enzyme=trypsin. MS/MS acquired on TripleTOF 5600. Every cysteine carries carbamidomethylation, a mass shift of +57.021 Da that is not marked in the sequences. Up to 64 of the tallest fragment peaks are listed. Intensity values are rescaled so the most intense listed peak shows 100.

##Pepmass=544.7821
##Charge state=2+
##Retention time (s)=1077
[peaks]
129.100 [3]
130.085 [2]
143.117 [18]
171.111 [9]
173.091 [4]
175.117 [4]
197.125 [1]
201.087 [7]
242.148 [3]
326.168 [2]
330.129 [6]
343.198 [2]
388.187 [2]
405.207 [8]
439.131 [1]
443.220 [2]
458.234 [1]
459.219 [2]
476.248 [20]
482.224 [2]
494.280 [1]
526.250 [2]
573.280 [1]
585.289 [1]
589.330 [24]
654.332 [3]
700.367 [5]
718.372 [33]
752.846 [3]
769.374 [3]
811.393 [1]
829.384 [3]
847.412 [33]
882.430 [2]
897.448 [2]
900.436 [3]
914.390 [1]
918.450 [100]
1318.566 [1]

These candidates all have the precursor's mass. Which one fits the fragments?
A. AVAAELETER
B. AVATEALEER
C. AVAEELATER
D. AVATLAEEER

AVAEELATER, option C. Ion matches (b and y): 6 for A, 6 for B, 9 for C and 6 for D.

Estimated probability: 99%
Assignments: y8 at 918.450, y7 at 847.412, y6 at 718.372, y5 at 589.330, y4 at 476.248, a2 at 143.117, b2 at 171.111, y3 at 405.207, int. AE at 201.087, int. AEE at 330.129, y6-18 at 700.367, y1 at 175.117, int. AT at 173.091, b3 at 242.148, y8-18 at 900.436, y4-17 at 459.219, y3-17 at 388.187, b5-18 at 482.224, y4-18 at 458.234